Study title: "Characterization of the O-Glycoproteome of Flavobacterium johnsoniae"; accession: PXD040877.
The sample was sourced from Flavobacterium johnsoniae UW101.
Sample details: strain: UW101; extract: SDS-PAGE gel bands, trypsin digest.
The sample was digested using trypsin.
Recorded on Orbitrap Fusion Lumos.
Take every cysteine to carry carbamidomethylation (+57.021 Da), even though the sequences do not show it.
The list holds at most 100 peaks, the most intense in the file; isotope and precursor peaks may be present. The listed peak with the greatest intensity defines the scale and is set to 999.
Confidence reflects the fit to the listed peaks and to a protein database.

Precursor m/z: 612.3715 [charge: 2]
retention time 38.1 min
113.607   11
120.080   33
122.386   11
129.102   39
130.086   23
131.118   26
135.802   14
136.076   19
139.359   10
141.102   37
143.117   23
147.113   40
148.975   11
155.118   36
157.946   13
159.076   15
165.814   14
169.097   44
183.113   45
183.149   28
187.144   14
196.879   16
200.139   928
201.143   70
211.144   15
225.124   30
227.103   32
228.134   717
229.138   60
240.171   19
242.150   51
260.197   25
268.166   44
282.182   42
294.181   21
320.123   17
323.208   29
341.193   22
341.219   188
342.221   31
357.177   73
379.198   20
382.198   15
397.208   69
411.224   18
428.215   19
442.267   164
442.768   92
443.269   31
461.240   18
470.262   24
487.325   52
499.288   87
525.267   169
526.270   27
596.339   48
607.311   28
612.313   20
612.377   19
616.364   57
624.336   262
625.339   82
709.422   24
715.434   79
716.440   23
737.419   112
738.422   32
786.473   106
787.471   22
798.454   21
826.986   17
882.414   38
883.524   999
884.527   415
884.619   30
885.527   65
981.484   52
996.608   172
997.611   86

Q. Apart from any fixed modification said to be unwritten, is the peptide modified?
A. Modifications to report: none.

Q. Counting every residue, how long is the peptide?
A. Residues: 11.

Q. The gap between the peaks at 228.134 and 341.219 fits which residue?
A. The step is 113.085; leucine or isoleucine (L/I) has residue mass 113.084 and matches it.

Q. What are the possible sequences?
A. NIIPAVEQVIK
Confidence: firm
Not ruled out: none in contention

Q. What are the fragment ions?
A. y8 = 883.52, a2 = 200.14, b2 = 228.13, y8 iso1 = 884.53, int. PAVEQV = 624.34, b3 = 341.22, y9 = 996.61, int. PAVEQ = 525.27, y8++ = 442.27, b7 = 737.42, y7 = 786.47, y8++ iso1 = 442.77, y9 iso1 = 997.61, int. PAVEQV iso1 = 625.34, y6 = 715.43, int. VEQ = 357.18, a2 iso1 = 201.14, int. PAVE = 397.21, y8 iso2 = 885.53, b2 iso1 = 229.14, y5 = 616.36, y4 = 487.33, int. PAV = 268.17, int. PA = 169.10, int. IPA = 282.18, y1 = 147.11, y1-H2O = 129.10, int. PA-CO = 141.10, b7 iso1 = 738.42, b3 iso1 = 342.22, y8++ iso2 = 443.27, b3-H2O = 323.21, int. IP-CO = 183.15, int. PAVEQ iso1 = 526.27, y2 = 260.20, a7 = 709.42, int. EQVI = 470.26, y6 iso1 = 716.44, y1-NH3 = 130.09, y7 iso1 = 787.47, int. AVEQ = 428.22, int. IP = 211.14

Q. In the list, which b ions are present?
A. b2, b3 and b7.